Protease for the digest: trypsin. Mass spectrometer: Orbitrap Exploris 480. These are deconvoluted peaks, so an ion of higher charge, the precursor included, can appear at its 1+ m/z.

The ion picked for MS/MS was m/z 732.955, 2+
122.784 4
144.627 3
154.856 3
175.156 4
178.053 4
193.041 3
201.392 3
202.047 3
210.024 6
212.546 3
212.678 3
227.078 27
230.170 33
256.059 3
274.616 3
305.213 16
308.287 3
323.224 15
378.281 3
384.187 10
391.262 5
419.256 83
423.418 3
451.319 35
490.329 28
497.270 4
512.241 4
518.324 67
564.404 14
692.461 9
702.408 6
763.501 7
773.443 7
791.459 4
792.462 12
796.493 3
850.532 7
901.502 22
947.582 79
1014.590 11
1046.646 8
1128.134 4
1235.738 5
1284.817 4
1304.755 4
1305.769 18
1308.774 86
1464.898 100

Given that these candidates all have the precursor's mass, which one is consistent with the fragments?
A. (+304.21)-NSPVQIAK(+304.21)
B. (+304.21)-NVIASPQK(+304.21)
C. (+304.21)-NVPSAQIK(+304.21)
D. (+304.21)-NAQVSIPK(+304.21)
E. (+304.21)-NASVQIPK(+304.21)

C fits best.

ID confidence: 0.99
Ion assignments: y1+ at 451.32; y2+ at 564.40; y3+ at 692.46; y4+ at 763.50; y5+ at 850.53; y6+ at 947.58; y7+ at 1046.65; b1+ at 419.26; b2+ at 518.32; b4+ at 702.41; b5+ at 773.44; b6+ at 901.50; b7+ at 1014.59; a1+ at 391.26; a2+ at 490.33; precursor+ at 1464.90; int PSAQ at 384.19; int PSAQI at 497.27; intact tag at 305.21